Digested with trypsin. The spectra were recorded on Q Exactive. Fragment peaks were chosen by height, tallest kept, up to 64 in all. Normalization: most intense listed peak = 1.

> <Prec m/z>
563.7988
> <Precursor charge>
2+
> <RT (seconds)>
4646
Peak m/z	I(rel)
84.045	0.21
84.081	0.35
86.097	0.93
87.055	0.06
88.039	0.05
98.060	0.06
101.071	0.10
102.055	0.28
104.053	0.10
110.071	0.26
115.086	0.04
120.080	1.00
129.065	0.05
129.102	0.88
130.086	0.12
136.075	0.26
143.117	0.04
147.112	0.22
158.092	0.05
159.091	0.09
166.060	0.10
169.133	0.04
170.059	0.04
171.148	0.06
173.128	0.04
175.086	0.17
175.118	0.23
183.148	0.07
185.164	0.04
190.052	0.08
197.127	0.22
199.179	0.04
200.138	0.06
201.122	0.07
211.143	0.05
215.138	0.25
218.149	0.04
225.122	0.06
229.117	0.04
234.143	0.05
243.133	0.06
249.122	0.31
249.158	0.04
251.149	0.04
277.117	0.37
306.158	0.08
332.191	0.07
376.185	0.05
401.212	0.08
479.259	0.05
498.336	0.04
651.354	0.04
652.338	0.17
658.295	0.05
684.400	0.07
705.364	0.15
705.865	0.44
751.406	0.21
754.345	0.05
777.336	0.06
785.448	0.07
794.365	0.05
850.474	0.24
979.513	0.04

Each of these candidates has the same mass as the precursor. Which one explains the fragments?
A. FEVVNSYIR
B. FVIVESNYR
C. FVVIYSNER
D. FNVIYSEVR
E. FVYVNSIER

Answer: A (FEVVNSYIR).

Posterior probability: 0.99
Assignments: 84.045: imm(E-18); 86.097: imm(L/I); 87.055: imm(N); 102.055: imm(E); 120.080: imm(F); 136.075: imm(Y); 158.092: y1-17; 175.118: y1; 249.122: a2; 277.117: b2; 376.185: b3; 652.338: y5; 751.406: y6; 850.474: y7; 979.513: y8